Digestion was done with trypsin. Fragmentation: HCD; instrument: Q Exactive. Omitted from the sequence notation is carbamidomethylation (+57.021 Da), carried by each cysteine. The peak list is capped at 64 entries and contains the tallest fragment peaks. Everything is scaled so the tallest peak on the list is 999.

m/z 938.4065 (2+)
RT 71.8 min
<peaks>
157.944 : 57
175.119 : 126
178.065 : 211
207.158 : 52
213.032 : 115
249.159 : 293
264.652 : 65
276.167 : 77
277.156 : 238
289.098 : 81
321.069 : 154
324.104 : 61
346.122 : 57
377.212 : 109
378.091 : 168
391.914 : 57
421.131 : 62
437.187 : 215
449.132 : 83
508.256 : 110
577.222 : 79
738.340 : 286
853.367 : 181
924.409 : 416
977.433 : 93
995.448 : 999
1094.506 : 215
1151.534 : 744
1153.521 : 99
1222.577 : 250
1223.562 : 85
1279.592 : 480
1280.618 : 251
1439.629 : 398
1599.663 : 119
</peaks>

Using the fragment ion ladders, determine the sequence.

Neutral mass 1874.798 Da (precursor m/z 938.4065, 2+).

y-ion series, C-terminus onward, starting at 19.018 (water plus a proton):
y1 175.119: +156.101 = R
y2 276.167: +101.048 = T
y3 377.212: +101.045 = T
y4 508.256: +131.044 = M
y6 738.340: +230.084 = a mass that would fit E + T
y7 853.367: +115.027 = D
y8 924.409: +71.042 = A
y9 995.448: +71.039 = A
y10 1094.506: +99.058 = V
y11 1151.534: +57.028 = G
y12 1222.577: +71.043 = A
y13 1279.592: +57.015 = G
y14 1439.629: +160.037 = C(+57.02)
y15 1599.663: +160.034 = C(+57.02)
Difference between MH+ and the last y ion: 276.14 = a mass that would fit L/I + Y

b fragments, read from the N-terminus, starting with one proton (1.007):
b2 277.156: +276.149 = a mass that would fit L/I + Y
b3 437.187: +160.031 = C(+57.02)

Together the steps give [276.149 Da]CCGAGVAAD[230.084 Da]MTTR, with each open stretch written as its mass.

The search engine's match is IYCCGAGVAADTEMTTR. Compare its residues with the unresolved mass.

276.149: IY, 276.147 by calculation
230.084: TE, 230.090 by calculation
Total: 1874.796 Da calculated, 1874.798 Da from the precursor.

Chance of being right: 99%
Fragment ions: y(1) (175.119); a(2) (249.159); y(2) (276.167); b(2) (277.156); int. CGA (289.098); int. CC (321.069); int. YC (324.104); int. DTE (346.122); y(3) (377.212); int. CCG (378.091); b(3) (437.187); y(4) (508.256); y(6) (738.340); y(7) (853.367); y(8) (924.409); y(9)-H2O (977.433); y(9) (995.448); y(10) (1094.506); y(11) (1151.534); y(12) (1222.577); y(13) (1279.592); y(14) (1439.629); y(15) (1599.663)